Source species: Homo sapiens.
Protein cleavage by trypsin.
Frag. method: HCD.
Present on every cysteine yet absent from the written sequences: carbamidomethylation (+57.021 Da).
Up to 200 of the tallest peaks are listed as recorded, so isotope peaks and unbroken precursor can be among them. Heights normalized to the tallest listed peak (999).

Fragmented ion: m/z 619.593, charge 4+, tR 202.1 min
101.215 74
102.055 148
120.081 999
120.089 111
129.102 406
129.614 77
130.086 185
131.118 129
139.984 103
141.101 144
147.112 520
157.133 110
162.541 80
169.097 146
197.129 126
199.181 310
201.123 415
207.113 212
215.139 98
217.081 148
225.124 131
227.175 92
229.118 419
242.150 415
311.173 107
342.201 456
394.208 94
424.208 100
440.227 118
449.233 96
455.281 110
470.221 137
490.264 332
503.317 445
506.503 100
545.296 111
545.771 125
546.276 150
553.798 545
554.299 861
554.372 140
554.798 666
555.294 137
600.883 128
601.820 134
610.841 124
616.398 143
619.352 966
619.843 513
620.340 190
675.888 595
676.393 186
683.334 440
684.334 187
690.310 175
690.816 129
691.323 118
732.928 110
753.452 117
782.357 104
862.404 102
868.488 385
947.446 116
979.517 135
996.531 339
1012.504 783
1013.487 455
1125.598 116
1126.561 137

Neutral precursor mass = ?
2474.343 Da = 4 × (m/z − 1.00728).

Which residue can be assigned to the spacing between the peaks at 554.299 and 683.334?
Gap of 129.035 observed, consistent with residue mass 129.043 for glutamate (E).

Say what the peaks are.
102.055 immonium E, 129.102 y1-H2O+, 130.086 y1-NH3+, 141.101 a2+, 147.112 y1+, 169.097 b2+, 197.129 internal PV, 199.181 internal LL-CO, 201.123 internal DL-CO, 215.139 y4-NH3++, 217.081 internal TD, 227.175 internal LL, 229.118 internal DL, 242.150 internal IQ, 342.201 internal DLL, 455.281 internal DLLI, 490.264 y9-NH3++, 503.317 y5+, 553.798 y10-H2O++, 554.299 b6+, 610.841 y11-NH3++, 616.398 y6+, 675.888 y12++, 676.393 y12++ 13C, 683.334 b7+, 684.334 b7+ 13C, 753.452 y7+, 868.488 y8+, 979.517 y9-NH3+, 996.531 y9+, 1012.504 b10+

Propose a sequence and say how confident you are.
APVNTAELTDLLIQQN(+0.98)HIGSVIK, 95%

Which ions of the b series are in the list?
b2, b6, b7 and b10.

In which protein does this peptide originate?
BRCA2 and CDKN1A-interacting protein (BCCIP, Q9P287), residues 85 to 107.